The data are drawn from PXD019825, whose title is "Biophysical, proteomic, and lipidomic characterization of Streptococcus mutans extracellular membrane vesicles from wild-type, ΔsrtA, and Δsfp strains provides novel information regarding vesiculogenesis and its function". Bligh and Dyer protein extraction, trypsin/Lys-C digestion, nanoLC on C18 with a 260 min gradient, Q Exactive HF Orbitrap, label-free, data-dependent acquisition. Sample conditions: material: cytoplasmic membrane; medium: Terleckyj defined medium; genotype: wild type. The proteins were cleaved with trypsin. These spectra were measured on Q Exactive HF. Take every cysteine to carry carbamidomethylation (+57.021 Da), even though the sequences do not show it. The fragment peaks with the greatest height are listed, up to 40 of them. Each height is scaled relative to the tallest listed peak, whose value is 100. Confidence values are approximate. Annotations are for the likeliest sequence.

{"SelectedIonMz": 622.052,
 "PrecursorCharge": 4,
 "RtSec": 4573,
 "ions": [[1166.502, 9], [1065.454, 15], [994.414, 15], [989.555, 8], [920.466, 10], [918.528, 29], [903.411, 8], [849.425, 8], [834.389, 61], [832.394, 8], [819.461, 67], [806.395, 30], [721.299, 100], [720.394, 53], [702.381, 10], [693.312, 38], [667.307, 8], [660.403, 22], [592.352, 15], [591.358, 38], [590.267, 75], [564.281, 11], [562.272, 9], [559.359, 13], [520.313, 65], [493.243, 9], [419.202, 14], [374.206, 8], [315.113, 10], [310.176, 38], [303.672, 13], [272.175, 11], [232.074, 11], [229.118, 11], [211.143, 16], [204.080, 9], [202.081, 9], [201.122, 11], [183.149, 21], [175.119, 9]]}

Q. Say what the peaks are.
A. 310.176 y2 +YK | 520.313 y4 +PI | 591.358 y5 +A | 720.394 y6 +E | 819.461 y7 +V | 918.528 y8 +V | 989.555 y9 +A | 419.202 b3 +RFD | 590.267 b5 +NG | 721.299 b6 +M | 834.389 b7 +I | 994.414 b8 +C | 1065.454 b9 +A | 1166.502 b10 +T | 702.381 y6-H2O | 562.272 a5 | 693.312 a6 | 806.395 a7 | 183.149 int. PI-CO | 201.122 int. VE-CO | 202.081 int. NS | 204.080 int. CA-CO | 211.143 int. PI | 229.118 int. VE | 232.074 int. CA | 374.206 int. PIY

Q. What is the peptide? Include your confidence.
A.
* RFDNGMICATENSAVVEAPIYK (confidence 0.99)

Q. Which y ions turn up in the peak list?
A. y2, y4, y5, y6, y7, y8 and y9.

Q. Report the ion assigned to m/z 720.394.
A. The annotation at m/z 720.394 is y6, which stands for the last 6 residues (EAPIYK), charge 1+.

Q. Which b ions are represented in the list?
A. b3, b5, b6, b7, b8, b9 and b10.